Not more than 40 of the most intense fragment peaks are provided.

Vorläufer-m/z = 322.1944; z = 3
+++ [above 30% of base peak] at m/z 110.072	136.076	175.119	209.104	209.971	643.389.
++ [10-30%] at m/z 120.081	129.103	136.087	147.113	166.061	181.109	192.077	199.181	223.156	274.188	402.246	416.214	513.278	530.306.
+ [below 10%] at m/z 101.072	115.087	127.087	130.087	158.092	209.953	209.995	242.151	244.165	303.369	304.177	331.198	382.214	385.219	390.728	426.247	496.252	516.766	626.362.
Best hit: LAHIQQVR (very strong, 99%)
Elemental formula: C42H73N15O11
Calculated mass: 963.5614 Da
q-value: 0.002
Observed mass: 963.561 Da
Annotated peaks:
101.07 → imm. Q
110.07 → imm. H
158.09 → y1-NH3+
175.12 → y1+
274.19 → y2+
304.18 → b3-H2O+
382.21 → y6-NH3++
385.22 → y3-NH3+
390.73 → y6++
402.25 → y3+
426.25 → y7++
513.28 → y4-NH3+
530.31 → y4+
626.36 → y5-NH3+
643.39 → y5+

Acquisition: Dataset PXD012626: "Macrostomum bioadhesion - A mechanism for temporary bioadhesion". Source organism: Macrostomum lignano. Conditions of this sample: strain: DV1; material: tail tissue; extract: deglycosylated. The protein sample was treated with trypsin for digestion. Acquired on Q Exactive with HCD.